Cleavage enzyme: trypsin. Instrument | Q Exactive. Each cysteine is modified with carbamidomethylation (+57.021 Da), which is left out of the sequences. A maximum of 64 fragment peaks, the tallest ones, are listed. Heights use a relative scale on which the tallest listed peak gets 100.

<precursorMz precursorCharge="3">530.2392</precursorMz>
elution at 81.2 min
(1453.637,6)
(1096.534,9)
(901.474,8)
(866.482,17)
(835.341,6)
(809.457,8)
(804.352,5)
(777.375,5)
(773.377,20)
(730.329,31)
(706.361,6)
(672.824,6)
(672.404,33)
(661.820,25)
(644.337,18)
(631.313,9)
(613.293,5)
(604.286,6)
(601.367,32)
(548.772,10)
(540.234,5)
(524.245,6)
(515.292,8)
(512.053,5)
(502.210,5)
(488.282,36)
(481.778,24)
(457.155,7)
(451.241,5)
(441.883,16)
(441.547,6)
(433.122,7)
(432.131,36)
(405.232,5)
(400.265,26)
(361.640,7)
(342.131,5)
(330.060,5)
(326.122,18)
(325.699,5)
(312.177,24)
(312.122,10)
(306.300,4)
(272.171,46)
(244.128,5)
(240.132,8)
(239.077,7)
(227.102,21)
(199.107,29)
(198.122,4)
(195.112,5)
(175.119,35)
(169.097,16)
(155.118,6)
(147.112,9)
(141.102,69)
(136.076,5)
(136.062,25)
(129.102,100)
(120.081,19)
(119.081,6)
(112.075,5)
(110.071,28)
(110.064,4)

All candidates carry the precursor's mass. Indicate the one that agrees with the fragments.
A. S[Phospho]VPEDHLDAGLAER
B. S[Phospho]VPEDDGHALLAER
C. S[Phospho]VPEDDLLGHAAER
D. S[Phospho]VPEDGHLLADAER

The peptide is S[Phospho]VPEDDGHALLAER (B).

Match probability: 99%
Peak assignments:
y4+: 488.28
y1+: 175.12
y6+: 672.40
y5+: 601.37
imm(H): 110.07
y12++: 661.82
y8+: 866.48
b2-H3PO4+: 169.10
y10++: 548.77
y10+: 1096.53
y7+: 809.46
a2+: 239.08
int(PEDD): 457.16
y12+++: 441.55
y11-H2O++: 604.29
y11++: 613.29
y7++: 405.23
int(PED): 342.13